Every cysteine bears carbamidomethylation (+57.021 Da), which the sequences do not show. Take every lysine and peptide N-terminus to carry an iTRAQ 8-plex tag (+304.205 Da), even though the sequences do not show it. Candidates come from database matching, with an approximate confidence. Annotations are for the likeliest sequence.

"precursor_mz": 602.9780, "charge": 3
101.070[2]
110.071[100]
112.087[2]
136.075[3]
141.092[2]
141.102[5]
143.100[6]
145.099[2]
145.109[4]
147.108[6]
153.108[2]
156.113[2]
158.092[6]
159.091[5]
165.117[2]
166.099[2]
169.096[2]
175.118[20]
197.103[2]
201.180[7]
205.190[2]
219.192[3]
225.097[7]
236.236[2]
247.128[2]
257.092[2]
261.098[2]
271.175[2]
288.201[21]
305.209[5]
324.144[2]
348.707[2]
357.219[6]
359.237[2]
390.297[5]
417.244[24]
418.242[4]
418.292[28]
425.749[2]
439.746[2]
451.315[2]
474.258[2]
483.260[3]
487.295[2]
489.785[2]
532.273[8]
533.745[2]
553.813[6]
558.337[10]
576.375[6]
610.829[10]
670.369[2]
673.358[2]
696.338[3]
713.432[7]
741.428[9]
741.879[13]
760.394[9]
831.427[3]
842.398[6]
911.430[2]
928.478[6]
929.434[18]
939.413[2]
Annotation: 110.071 (Imm-H), 112.087 (Imm-R-NH3), 136.075 (Imm-Y), 158.092 (y1-NH3), 159.091 (Imm-W), 175.118 (y1), 197.103 (int HS-CO), 225.097 (int HS), 271.175 (y2-NH3), 288.201 (y2), 305.209 (intact tag), 324.144 (int WH), 390.297 (a1), 417.244 (y3), 418.292 (b1), 439.746 (b4(2+)), 474.258 (b5-H2O(2+)), 483.260 (b5(2+)), 532.273 (y4), 533.745 (y8(2+)), 576.375 (a2), 713.432 (a3), 741.428 (b3), 842.398 (y6), 911.430 (y7-H2O), 929.434 (y7)
Ranking:
#1 IWHHSFYN[+0.9840]ELR (prob. 0.99)
PTMs: deamidation on N8; Elemental formula: C78[13C]7H119N22[15N]O21; Error: -1.9 ppm; Matched intensity: 68%; Bonds covered: 8 of 10; Precursor neutral mass: 1805.912 Da; Order not fixed by the main ion series: W2-H3, F6-Y7

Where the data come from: For digestion, trypsin was used. For these measurements the instrument was Q Exactive.